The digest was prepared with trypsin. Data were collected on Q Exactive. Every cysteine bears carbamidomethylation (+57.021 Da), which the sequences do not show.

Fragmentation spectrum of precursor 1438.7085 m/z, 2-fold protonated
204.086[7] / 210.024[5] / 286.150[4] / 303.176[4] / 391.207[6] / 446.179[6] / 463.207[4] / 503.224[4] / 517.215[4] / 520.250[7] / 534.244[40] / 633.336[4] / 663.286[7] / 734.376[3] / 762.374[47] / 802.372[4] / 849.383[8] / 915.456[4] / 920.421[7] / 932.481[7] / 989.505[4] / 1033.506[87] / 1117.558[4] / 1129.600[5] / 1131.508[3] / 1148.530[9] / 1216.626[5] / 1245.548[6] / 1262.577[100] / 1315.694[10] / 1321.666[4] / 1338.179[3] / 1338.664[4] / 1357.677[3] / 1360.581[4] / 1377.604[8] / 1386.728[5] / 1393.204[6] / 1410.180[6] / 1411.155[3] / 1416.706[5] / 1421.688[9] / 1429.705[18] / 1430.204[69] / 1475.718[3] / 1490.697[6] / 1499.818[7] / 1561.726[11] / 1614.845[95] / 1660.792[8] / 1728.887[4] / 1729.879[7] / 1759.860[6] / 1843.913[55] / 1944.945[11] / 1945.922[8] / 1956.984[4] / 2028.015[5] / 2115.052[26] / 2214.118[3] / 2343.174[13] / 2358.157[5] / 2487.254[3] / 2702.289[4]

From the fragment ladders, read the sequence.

The precursor appears at m/z 1438.7085 with charge 2+; its neutral mass is 2875.402 Da.

Take water plus a proton (19.018) as the start and read the y series from the C-terminus:
y2 303.176: +284.158 = a gap consistent with Q + R
y3 463.207: +160.031 = C(+57.02)
y4 534.244: +71.037 = A
y5 663.286: +129.042 = E
y(n) 849.383: +186.097 = a gap consistent with W, or S + V
y(n) 920.421: +71.038 = A
y(n) 1033.506: +113.085 = L/I
y(n) 1148.530: +115.024 = D
y(n) 1262.577: +114.047 = N
y(n) 1377.604: +115.027 = D
y(n) 1490.697: +113.093 = L/I
y(n) 1561.726: +71.029 = A
y(n) 1660.792: +99.066 = V
y(n) 1759.860: +99.068 = V
y(n) 1944.945: +185.085 = a gap consistent with A + N, or G + Q
Spacing between the final y ion and MH+: 931.46 = residues left unassigned

Reading from the N-terminal end, the b series starts at a proton (1.007):
b(n) 391.207: +390.200 = residues left unassigned
b(n) 520.250: +129.043 = E
b(n) 633.336: +113.086 = L/I
b(n) 762.374: +129.038 = E
b(n) 932.481: +170.107 = a gap consistent with A + V, or G + L/I
b(n) 989.505: +57.024 = G
b(n) 1117.558: +128.053 = Q
b(n) 1216.626: +99.068 = V
b(n) 1315.694: +99.068 = V
b(n) 1386.728: +71.034 = A
b(n) 1499.818: +113.090 = L/I
b(n) 1614.845: +115.027 = D
b(n) 1728.887: +114.042 = N
b(n) 1843.913: +115.026 = D
b(n) 1956.984: +113.071 = L/I
b(n) 2028.015: +71.031 = A
b(n) 2115.052: +87.037 = S
b(n) 2214.118: +99.066 = V
b(n) 2343.174: +129.056 = E
b(n) 2702.289: +359.115 = residues left unassigned
Mass difference, last b ion to MH+ minus H2O: 156.11 = R

Between the cleavages of b 2702.289 and y 303.176, by the precursor mass: 128.05 = Q

These steps get as far as <390.200>ELE<170.107>GQVVALDNDLASVEACQR, leaving the gaps open. Leu and Ile weigh the same, so both are written L.

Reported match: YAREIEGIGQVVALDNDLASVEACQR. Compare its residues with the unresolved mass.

YAR weighs 390.202, for the gap of 390.200.
GI weighs 170.106, for the gap of 170.107.
Peptide mass: 2875.413 Da (calculated).

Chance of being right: 99%
Labelled peaks: 286.150: y2-NH3 | 303.176: y2 | 391.207: b3 | 446.179: y3-NH3 | 463.207: y3 | 503.224: b4-NH3 | 517.215: y4-NH3 | 520.250: b4 | 534.244: y4 | 633.336: b5 | 663.286: y5 | 734.376: a6 | 762.374: b6 | 802.372: b7-NH3 | 849.383: y7 | 915.456: b8-NH3 | 920.421: y8 | 932.481: b8 | 989.505: b9 | 1033.506: y9 | 1117.558: b10 | 1131.508: y10-NH3 | 1148.530: y10 | 1216.626: b11 | 1245.548: y11-NH3 | 1262.577: y11 | 1315.694: b12 | 1321.666: y24²⁺ | 1360.581: y12-NH3 | 1377.604: y12 | 1386.728: b13 | 1429.705: precursor-H2O²⁺ | 1430.204: precursor-NH3²⁺ | 1490.697: y13 | 1499.818: b14 | 1561.726: y14 | 1614.845: b15 | 1660.792: y15 | 1728.887: b16 | 1729.879: b16 13C | 1759.860: y16 | 1843.913: b17 | 1944.945: y18 | 1956.984: b18 | 2028.015: b19 | 2115.052: b20 | 2214.118: b21 | 2343.174: b22 | 2702.289: b25